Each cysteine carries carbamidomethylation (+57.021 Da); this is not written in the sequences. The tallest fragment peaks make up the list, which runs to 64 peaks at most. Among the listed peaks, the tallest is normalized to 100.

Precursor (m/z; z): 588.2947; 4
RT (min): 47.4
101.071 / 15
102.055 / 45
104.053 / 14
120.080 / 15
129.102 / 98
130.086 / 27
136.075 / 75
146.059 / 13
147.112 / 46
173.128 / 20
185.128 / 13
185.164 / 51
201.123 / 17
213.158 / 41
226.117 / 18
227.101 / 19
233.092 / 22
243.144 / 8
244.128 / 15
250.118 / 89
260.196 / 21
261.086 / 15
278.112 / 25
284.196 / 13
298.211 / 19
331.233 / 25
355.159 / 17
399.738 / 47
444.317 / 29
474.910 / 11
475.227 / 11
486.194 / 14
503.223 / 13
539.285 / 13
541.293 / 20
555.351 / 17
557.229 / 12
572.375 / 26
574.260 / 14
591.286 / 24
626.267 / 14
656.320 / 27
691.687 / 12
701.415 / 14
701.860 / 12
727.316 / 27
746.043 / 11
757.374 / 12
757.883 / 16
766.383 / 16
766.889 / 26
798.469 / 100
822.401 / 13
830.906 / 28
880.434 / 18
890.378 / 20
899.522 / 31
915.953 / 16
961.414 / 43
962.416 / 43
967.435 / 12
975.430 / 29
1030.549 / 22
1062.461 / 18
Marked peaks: y7+ = 798.47; y1-H2O+ = 129.10; a2+ = 250.12; imm. Y = 136.08; y7++ = 399.74; y1+ = 147.11; imm. E = 102.06; y8+ = 899.52; y4+ = 444.32; y14++ = 830.91; y1-NH3+ = 130.09; y5+ = 572.38; y13++ M+1 = 766.89; y3+ = 331.23; b2+ = 278.11; b5+ = 591.29; y9+ = 1030.55; y2+ = 260.20; internal-PE = 227.10; internal-LAI = 298.21; y15++ = 880.43; y5-NH3+ = 555.35; internal-PEQ = 355.16; y13++ = 766.38; y16++ = 915.95; imm. Q = 101.07; b2-NH3+ = 261.09; internal-DK = 244.13; y6+ = 701.42; imm. M = 104.05; b5-NH3+ = 574.26; b4-NH3+ = 503.22; internal-LA = 185.13; y13-H2O++ = 757.37; y18+++ = 691.69; y12++ = 701.86; y19+++ = 746.04; internal-NK = 243.14
ID: NYNKAVEEEDKMTPEQLAIK [0.99]
Monoisotopic mass: 2349.1522 Da | Intensity explained: 66% | Backbone bonds with an ion: 16 of 19 | Protein: 26S proteasome non-ATPase regulatory subunit 14 (PSMD14, O00487) | Protein's organism: Homo sapiens | Measured neutral mass: 2349.150 Da

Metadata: Biological source: Homo sapiens. The sample: extract: whole proteome; method: triplex SILAC (light/medium/heavy), basic reversed-phase fractionation, Q Exactive; silac mix: light lenalidomide 1 uM, medium lenalidomide 10 uM, heavy DMSO; fraction: 15. Digest: trypsin. Fragmentation type: HCD.